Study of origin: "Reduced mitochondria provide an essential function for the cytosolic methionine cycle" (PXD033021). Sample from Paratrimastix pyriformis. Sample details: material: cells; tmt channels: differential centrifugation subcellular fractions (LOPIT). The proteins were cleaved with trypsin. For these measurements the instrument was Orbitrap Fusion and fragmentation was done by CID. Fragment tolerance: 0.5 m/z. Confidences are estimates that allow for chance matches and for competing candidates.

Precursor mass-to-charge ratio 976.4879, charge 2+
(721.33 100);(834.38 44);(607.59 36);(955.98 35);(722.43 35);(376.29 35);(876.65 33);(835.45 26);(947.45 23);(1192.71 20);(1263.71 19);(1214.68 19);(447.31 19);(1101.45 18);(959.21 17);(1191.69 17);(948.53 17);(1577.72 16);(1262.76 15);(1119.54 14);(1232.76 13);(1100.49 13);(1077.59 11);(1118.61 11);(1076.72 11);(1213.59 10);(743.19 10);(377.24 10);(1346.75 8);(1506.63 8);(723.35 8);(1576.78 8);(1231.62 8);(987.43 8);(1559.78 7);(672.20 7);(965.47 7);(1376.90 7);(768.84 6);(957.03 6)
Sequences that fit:
* TVSEC(+57.02)LADELINC(+57.02)AK(+229.16), confident
Molecular formula: C78[13C]4H139N20[15N]O29S2
Monoisotopic mass: 1950.9594 Da
Intensity explained: 68%
Cleavages seen: 10 of 14
Source protein: 40S ribosomal protein S5-2 (PAPYR_2054, A0ABQ8UT22)
Residues: 157-171
Measured neutral mass: 1950.961 Da
Order not shown by the fragments: T1-E4, C5-L6
Interpreted peaks: {"y1": 376.29, "y2": 447.31, "y3": 607.59, "y4": 721.33, "y5": 834.38, "y6": 947.45, "y7": 1076.72, "y8": 1191.69, "y9": 1262.76, "y11++": 768.84, "b10": 1118.61, "b11": 1231.62, "b14": 1576.78, "b6-H2O": 672.20, "b9-H2O": 987.43, "b10-H2O": 1100.49, "b11-H2O": 1213.59, "b14-NH3": 1559.78, "y13++ or b8": 876.65, "y1 13C": 377.24, "y4 13C": 722.43, "y5 13C": 835.45, "y6 13C": 948.53}